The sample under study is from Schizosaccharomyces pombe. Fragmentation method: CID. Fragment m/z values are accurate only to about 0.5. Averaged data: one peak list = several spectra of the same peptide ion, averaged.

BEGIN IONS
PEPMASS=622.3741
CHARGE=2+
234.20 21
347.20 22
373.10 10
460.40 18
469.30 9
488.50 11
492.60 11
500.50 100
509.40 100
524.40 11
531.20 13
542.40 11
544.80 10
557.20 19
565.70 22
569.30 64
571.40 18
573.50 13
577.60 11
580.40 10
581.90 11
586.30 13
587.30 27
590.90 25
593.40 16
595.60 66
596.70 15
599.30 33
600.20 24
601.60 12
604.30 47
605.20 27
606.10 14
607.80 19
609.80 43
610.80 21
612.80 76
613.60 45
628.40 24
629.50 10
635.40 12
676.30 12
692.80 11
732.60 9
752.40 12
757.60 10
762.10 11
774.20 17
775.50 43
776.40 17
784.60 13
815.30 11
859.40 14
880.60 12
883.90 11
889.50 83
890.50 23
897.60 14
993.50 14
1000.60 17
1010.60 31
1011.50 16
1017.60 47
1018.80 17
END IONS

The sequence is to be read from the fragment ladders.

The 2+ precursor at m/z 622.3741 corresponds to a neutral mass of 1242.734 Da.

y ladder, read from the C-terminal end, beginning with water plus a proton (19.018):
y2 234.20: +215.18 = possibly K/Q + S, or N + T (order not shown)
y3 347.20: +113.00 = L/I
y4 460.40: +113.20 = L/I
y5 531.20: +70.80 = A
y6 628.40: +97.20 = P
y7 775.50: +147.10 = F
y8 889.50: +114.00 = N
y9 1017.60: +128.10 = K/Q
From the last y ion to the intact peptide (MH+): 226.14 = possibly E + P, or L/I + L/I (order not shown)

b series from the N-terminal end, starting value H+ (1.007):
b ion 469.30: +468.29 = an unread stretch
b ion 897.60: +428.30 = an unread stretch
b ion 1010.60: +113.00 = L/I
From the final b ion to the whole peptide (MH+ minus water): 215.13 = possibly K/Q + S, or N + T (order not shown)

Putting the steps together: [226.14](K/Q)NFPALL[215.18]. This is not a full sequence. L is written for L/I.

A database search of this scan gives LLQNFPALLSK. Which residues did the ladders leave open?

Gap 226.14 -> LL (226.168)
Gap 215.18 -> SK (215.127)
Its calculated mass is 1242.734 Da, and the precursor gives 1242.734.

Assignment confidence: 0.99
Labelled peaks:
* 234.20 = y2+
* 347.20 = y3+
* 460.40 = y4+
* 469.30 = b4+
* 509.40 = y9++
* 531.20 = y5+
* 599.30 = b5-NH3+
* 628.40 = y6+
* 629.50 = y6+ 13C
* 775.50 = y7+
* 776.40 = y7+ 13C
* 889.50 = y8+
* 890.50 = y8+ 13C
* 897.60 = b8+
* 1010.60 = b9+
* 1011.50 = b9+ 13C
* 1017.60 = y9+